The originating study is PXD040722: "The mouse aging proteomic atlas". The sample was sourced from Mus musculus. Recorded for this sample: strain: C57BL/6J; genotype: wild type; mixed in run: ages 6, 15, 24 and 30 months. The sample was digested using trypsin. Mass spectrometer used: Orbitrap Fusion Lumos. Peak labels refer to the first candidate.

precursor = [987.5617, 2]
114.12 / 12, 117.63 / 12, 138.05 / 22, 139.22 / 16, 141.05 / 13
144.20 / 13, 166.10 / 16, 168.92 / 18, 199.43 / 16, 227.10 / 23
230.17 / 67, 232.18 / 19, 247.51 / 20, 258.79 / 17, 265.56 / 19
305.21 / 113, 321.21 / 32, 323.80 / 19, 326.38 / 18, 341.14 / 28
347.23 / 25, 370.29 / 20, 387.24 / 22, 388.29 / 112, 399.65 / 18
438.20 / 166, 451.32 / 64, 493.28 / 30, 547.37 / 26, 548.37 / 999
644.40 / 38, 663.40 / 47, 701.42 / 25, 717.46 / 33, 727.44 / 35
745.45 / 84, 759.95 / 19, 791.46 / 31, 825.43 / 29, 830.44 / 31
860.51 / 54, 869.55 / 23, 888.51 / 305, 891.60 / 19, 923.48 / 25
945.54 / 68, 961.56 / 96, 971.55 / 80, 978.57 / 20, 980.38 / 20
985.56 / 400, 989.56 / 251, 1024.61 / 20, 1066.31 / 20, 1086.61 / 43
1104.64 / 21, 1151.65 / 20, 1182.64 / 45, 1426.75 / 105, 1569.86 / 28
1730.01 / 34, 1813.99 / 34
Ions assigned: y1 = 451.32; y2 = 548.37; y3 = 663.40; y5 = 791.46; y7 = 985.56; y7++ = 493.28; y11 = 1730.01; b5 = 888.51; b6 = 989.56; b7 = 1086.61; b11 = 1426.75; b2-H2O = 227.10; b4-H2O = 438.20; b6-H2O = 971.55; a5 = 860.51; a6 = 961.56; internal PGAD = 341.14; internal PNK(tmtpro) = 644.40; internal TPNK(tmtpro) = 745.45; whole tag = 305.21
Match: (ac)-TTPNK(tmtpro)TPPGADPK(tmtpro) (confidence 99%)
Mods: acetylation on the N-terminus, a TMTpro tag on K5 and a TMTpro tag on K13
Molecular formula: C75[13C]14H146N18[15N]4O27
Theoretical neutral mass: 1973.1079 Da
Precursor error: +0.5 ppm
Explained intensity: 73%
Bond coverage: 8 of 12
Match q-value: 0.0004
Source protein: Anaphase-promoting complex subunit 10 (Anapc10, Q8K2H6)
Position in protein: 2-14
Taxon: Mus musculus
Precursor neutral mass: 1973.109 Da
Residues whose order the peaks leave open: T1-T2, P3-K5, G9-A10